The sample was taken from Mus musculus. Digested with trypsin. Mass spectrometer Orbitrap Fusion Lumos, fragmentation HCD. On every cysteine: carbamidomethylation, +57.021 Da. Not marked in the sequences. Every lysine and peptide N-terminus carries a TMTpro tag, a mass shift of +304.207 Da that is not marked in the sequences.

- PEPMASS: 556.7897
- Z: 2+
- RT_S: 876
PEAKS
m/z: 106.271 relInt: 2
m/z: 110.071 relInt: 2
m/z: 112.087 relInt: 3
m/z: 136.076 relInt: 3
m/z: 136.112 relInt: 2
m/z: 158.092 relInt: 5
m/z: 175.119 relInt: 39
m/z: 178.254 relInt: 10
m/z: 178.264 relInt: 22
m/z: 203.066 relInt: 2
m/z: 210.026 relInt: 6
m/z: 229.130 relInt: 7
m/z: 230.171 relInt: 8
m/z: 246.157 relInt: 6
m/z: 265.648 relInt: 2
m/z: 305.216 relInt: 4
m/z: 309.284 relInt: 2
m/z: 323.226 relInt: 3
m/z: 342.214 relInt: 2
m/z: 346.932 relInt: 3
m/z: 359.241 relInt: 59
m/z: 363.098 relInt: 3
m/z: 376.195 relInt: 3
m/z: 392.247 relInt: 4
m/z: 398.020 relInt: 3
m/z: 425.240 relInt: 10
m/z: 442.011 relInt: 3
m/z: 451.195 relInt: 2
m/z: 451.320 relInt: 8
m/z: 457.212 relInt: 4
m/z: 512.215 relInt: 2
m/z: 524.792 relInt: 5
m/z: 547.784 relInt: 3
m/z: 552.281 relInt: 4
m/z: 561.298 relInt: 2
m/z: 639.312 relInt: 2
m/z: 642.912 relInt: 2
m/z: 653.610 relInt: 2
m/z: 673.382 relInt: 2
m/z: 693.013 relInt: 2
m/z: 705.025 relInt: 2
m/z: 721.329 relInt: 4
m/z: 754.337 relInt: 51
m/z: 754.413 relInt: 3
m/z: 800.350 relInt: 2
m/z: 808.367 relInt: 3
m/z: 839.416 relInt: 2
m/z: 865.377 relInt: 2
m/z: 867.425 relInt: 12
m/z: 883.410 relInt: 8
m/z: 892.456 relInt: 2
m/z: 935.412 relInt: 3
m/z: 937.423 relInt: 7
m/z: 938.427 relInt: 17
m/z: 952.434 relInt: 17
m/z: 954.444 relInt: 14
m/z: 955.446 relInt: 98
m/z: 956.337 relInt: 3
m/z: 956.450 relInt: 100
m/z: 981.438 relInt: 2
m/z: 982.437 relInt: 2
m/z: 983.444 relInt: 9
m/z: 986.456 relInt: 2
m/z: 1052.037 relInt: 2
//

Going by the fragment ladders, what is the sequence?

Precursor (2+) at m/z 556.7897: neutral mass 1111.565 Da.

y series, read from the C-terminus, starting from water plus a proton (19.018):
y1 175.119: +156.101 = R
y2 246.157: +71.038 = A
y3 359.241: +113.084 = L/I
y5 561.298: +202.057 = perhaps D + S (order unknown)
y6 721.329: +160.031 = C(+57.02)
Subtract the last y ion from the whole peptide (MH+): 391.24 = S with the terminal +304.21

Start at 1.007 (a proton) and follow the b series from the N-terminus:
b1 392.247: +391.240 = S with the terminal +304.21
b2 552.281: +160.034 = C(+57.02)
b3 639.312: +87.031 = S
b4 754.337: +115.025 = D
b5 867.425: +113.088 = L/I
Final b -> MH+ less water: 227.14 = perhaps A + R, or L/I + N, or Q + V (order unknown)

The peptide that matches is SCSDLAR, with a calculated mass of 1111.562 Da. The steps do not tell L from I, so the letters chosen there are not shown by the ladders.

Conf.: 99%
Labelled peaks:
175.119 y1
246.157 y2
359.241 y3
561.298 y5
721.329 y6
392.247 b1
552.281 b2
639.312 b3
754.337 b4
867.425 b5
158.092 y1-NH3
229.130 y2-NH3
342.214 y3-NH3
547.784 prec-H2O++
363.098 int(CSD)
112.087 immonium R-NH3
305.216 intact tag